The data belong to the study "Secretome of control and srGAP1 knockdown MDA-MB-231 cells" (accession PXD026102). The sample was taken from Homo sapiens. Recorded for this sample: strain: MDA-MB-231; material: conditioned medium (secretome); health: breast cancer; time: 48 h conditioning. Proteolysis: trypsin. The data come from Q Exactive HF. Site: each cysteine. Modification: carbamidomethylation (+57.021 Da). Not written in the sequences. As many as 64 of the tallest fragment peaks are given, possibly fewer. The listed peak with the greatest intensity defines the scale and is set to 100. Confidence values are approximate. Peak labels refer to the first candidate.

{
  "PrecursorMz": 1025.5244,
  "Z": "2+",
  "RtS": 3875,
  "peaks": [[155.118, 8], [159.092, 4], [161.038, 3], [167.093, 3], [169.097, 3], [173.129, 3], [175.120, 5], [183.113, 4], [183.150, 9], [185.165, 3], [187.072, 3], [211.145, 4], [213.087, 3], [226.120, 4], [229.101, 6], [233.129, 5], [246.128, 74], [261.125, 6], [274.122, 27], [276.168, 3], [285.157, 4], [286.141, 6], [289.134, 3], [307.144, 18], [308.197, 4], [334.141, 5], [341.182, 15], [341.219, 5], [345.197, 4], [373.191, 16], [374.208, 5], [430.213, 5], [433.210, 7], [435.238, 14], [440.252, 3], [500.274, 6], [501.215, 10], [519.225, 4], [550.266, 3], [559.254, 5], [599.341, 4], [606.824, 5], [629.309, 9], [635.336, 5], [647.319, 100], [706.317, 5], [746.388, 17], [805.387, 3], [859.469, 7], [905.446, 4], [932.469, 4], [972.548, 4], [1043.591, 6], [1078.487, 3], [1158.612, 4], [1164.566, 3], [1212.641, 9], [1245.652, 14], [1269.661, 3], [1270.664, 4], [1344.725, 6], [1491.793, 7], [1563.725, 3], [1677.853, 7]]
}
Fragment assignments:
mz,ion
307.144,y2 +CK
435.238,y3 +K
550.266,y4 +D
647.319,y5 +P
746.388,y6 +V
859.469,y7 +L
972.548,y8 +L
1043.591,y9 +A
1158.612,y10 +D
1245.652,y11 +S
1344.725,y12 +V
1491.793,y13 +F
1677.853,y15 +GE
274.122,b2 +CL
373.191,b3 +V
430.213,b4 +G
559.254,b5 +E
706.317,b6 +F
805.387,b7 +V
1078.487,b10 +SDA
289.134,y2-H2O
629.309,y5-H2O
246.128,a2
345.197,a3
187.072,internal GE
213.087,internal PD
286.141,internal VGE
334.141,internal GEF
341.182,internal PDK
433.210,internal VGEF
440.252,internal VPDK
501.215,internal PDKC
Interpretation: CLVGEFVSDALLVPDKCK
Match confidence: secure, 99%
Modified residues: only the fixed ones
Elemental formula: C90H148N22O28S2
Precursor error: +3.3 ppm
Matched intensity: 74%
Cleavages seen: 15 of 17
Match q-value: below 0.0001
From protein: Amyloid-beta precursor protein (APP, P05067)
Taxon: Homo sapiens
Measured neutral mass: 2049.034 Da
Residues the ladder does not order: C1-L2, C17-K18